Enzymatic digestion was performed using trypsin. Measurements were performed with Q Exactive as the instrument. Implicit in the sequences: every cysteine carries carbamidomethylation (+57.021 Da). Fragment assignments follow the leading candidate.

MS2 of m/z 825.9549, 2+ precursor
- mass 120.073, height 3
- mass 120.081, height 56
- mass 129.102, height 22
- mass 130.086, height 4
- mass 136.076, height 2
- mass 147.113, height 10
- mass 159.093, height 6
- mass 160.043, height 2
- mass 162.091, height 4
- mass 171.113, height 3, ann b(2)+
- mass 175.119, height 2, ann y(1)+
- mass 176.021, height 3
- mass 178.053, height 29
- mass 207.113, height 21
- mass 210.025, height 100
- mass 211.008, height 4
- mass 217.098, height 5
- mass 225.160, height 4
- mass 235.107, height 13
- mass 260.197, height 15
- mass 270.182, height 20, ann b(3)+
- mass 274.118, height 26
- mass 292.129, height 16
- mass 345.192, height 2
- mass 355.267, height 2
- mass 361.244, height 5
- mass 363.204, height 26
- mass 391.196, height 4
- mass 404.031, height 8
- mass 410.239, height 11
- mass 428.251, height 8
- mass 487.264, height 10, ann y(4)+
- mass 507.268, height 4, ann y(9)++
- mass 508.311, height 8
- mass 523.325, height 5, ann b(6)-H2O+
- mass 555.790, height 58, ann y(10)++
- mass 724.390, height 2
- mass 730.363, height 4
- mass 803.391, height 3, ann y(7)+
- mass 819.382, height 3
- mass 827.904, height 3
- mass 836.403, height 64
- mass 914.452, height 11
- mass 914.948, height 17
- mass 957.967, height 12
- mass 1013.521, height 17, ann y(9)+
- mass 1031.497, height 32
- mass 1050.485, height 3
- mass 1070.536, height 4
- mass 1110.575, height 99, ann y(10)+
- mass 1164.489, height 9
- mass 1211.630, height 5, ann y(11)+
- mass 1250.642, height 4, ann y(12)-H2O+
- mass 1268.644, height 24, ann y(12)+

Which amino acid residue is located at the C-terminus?
Arginine, i.e. R.

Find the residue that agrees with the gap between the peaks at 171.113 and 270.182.
Spacing 99.069 -> valine (V), residue mass 99.068.

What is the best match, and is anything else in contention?
IGVIGTPPLGCVPSQR (confidence 0.99)

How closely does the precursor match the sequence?
With a calculated m/z of 825.9534, the error comes to +1.8 ppm.

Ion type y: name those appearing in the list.
y1, y4, y7, y9, y10, y11 and y12.

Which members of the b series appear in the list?
b2 and b3.